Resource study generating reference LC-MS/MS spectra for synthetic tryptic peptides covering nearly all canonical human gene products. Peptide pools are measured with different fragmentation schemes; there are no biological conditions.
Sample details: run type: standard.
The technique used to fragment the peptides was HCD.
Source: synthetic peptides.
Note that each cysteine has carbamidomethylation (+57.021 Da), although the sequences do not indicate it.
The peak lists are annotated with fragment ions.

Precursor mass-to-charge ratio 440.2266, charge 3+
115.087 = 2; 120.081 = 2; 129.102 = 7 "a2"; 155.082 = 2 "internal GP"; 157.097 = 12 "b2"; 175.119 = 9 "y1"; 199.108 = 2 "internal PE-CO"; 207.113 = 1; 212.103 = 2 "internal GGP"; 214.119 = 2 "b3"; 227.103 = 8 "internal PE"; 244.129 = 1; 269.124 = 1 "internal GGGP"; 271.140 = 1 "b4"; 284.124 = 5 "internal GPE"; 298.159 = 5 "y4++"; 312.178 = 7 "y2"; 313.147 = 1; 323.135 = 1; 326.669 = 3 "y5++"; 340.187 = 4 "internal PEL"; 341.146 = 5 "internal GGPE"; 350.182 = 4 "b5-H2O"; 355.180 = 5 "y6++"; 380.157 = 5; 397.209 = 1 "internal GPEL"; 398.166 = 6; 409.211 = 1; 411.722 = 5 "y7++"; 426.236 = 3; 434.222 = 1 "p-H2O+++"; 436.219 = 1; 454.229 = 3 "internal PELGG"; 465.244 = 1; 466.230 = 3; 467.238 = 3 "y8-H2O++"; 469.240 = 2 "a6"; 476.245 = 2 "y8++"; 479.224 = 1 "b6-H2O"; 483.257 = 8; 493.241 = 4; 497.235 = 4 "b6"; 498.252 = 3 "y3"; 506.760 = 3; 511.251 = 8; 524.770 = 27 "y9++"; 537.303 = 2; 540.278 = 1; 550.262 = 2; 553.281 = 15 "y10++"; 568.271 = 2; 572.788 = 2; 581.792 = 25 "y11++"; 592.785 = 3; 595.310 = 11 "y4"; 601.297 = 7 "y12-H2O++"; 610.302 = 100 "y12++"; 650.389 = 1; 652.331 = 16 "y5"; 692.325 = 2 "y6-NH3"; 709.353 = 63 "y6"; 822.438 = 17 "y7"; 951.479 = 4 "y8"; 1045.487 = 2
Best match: VGGGPELGGPWHR, high
Modified residues: none | Molecular formula: C59H87N19O16 | Error: +0.1 ppm | Intensity explained: 86% | Measured neutral mass: 1317.658 Da